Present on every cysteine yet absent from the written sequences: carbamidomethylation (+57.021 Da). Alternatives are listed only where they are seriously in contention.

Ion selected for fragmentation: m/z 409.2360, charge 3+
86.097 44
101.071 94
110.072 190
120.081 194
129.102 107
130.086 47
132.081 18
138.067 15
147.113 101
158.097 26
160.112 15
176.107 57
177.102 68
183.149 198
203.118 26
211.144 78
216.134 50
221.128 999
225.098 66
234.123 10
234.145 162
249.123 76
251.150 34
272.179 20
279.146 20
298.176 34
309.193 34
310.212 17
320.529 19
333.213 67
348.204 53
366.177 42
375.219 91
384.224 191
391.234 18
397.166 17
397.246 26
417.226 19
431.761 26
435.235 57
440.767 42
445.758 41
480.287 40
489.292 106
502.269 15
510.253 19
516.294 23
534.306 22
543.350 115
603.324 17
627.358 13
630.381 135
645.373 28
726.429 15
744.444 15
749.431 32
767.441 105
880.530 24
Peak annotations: 86.10 is immonium L/I, 110.07 is immonium H, 120.08 is immonium F, 129.10 is y1-H2O, 130.09 is y1-NH3, 147.11 is y1, 183.15 is internal-PL-CO, 211.14 is internal-PL, 216.13 is y2-H2O, 221.13 is a2, 225.10 is internal-HS, 234.15 is y2, 249.12 is b2, 251.15 is internal-LH, 272.18 is y5^2, 298.18 is internal-SPI, 310.21 is internal-PIV, 333.21 is y3, 348.20 is internal-PLH, 375.22 is y7-H2O^2, 384.22 is y7^2, 397.25 is internal-SPIV, 431.76 is y8-H2O^2, 435.24 is internal-PLHS, 440.77 is y8^2, 480.29 is y9-H2O^2, 489.29 is y9^2, 543.35 is y5, 630.38 is y6, 645.37 is internal-PLHSPI, 749.43 is y7-H2O, 767.44 is y7, 880.53 is y8
Possible peptides: {"TFPLHSPIVSK": 0.99}
Modifications: none
Elemental formula: C58H92N14O15
Explained intensity: 84%
Stretches of unproven order: T1-F2, P7-I8

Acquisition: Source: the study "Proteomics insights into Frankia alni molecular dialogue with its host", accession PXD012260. In terms of species, the sample is from Frankia alni ACN14a. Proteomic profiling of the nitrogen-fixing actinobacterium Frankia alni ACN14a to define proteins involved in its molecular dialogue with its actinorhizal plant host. Recorded for this sample: strain: ACN14a. The proteins were cleaved with trypsin. Instrument: Q Exactive.